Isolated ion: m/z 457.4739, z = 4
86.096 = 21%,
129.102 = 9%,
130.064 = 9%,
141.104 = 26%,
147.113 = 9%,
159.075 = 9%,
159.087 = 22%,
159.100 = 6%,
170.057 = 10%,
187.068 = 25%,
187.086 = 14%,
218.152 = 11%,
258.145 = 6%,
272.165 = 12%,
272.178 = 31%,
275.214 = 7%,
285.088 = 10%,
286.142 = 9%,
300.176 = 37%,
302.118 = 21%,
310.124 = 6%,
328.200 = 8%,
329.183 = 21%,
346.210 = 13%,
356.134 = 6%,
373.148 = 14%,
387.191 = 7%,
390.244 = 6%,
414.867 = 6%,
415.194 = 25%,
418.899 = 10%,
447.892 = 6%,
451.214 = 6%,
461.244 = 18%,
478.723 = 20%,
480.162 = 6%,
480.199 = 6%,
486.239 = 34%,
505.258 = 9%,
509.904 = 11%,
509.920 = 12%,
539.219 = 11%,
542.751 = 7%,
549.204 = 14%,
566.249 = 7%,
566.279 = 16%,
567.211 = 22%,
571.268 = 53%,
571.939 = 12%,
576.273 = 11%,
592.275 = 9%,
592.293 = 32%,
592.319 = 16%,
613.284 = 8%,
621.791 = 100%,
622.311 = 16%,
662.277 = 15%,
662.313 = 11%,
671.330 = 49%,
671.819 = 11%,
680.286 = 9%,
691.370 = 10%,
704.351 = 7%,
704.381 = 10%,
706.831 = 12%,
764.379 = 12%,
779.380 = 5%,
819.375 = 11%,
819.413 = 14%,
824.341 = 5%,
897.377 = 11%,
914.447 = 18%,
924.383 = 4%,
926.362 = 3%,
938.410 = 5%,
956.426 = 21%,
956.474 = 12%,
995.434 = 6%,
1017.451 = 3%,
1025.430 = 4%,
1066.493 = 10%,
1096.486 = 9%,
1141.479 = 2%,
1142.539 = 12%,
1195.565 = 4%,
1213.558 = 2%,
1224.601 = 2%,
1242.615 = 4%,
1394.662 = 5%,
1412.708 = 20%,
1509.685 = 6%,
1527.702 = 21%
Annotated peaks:
147.113  y1 +K
218.152  y2 +A
346.210  y3 +Q
461.244  y4 +D
576.273  y5 +D
704.351  y6 +K
819.375  y7 +D
956.426  y8 +H
478.723  y8 2+
542.751  y9 2+ +Q
571.268  y10 2+ +G
621.791  y11 2+ +T
414.867  y11 3+
671.330  y12 2+ +V
447.892  y12 3+
706.831  y13 2+ +A
1527.702  y14 +D
509.904  y14 3+
571.939  y15 3+ +W
300.176  b2 +LW
415.194  b3 +D
486.239  b4 +A
129.102  y1-H2O
328.200  y3-H2O
329.183  y3-NH3
1066.493  y9-H2O
613.284  y11-NH3 2+
662.313  y12-H2O 2+
1394.662  y13-H2O
1509.685  y14-H2O
272.178  a2
258.145  int. VTG
286.142  int. DAV
387.191  int. DAVT
86.096  immonium L/I
First choice: LWDAVTGQHDKDDQAK - very high, 99%
Formula: C78H119N23O28
Mass error: +3.8 ppm
Bond coverage: 15 of 15
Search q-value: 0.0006
Taxon: Escherichia coli
Observed mass: 1825.866 Da
Order taken from the database: none

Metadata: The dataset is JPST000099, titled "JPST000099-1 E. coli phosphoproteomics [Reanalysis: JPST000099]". The sample was obtained from Escherichia coli. Conditions of this sample: extract: phosphopeptide enrichment. Digestion protease: trypsin. Measurements were performed with TripleTOF 5600 as the instrument.